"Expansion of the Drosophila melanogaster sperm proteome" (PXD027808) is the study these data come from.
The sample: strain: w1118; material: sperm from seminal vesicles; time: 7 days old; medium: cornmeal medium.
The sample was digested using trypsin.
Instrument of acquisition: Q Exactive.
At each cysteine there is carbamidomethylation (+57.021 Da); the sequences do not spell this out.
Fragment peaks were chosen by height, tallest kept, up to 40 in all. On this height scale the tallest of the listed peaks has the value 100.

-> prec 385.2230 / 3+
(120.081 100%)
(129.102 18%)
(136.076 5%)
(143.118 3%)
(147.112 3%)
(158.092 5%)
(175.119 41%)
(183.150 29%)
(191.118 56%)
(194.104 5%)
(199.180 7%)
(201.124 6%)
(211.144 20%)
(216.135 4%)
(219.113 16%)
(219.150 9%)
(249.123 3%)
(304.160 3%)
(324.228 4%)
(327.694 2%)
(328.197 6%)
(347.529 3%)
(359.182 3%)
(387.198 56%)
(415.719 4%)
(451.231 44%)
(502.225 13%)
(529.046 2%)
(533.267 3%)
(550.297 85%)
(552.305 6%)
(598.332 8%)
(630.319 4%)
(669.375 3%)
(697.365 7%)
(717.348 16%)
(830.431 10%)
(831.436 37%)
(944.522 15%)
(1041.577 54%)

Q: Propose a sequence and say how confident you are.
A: LPLLSKDPDR (very high)

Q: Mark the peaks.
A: 158.092: y1-NH3, 175.119: y1, 183.150: a2, 194.104: y3++, 211.144: b2, 324.228: b3, 347.529: y9+++, 359.182: y6++, 387.198: y3, 415.719: y7++, 502.225: y4, 630.319: y5, 717.348: y6, 830.431: y7